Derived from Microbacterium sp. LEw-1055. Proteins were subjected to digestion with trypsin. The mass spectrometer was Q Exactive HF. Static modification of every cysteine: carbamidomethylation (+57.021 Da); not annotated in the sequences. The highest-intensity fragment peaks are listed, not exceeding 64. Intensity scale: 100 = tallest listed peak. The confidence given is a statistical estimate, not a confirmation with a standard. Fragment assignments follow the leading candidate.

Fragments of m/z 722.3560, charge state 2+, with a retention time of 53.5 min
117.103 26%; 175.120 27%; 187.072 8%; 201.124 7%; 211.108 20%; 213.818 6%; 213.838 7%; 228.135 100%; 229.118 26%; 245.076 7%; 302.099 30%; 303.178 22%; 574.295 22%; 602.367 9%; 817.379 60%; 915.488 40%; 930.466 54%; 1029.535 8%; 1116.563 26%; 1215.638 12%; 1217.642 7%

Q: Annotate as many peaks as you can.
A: y1 +R 175.12, y2 +Q 303.18, y5 +AAE 574.30, y8 +GAD 817.38, y9 +I 930.47, y10 +V 1029.54, b2 +LD 229.12, b2-H2O 211.11, a2 201.12, int(EG) 187.07, int(DE) 245.08, int(DEG) 302.10

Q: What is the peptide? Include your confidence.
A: LDEGVIGADAAEQR
P(correct): 99%
Lower-ranked matches: n/a
Further peaks fit a co-eluting peptide: VQVSNPTDTVNIR, 2+, precursor 721.88. Ions: b2 228.14, y5 602.37, y8 915.49, y10 1116.56, y11 1215.64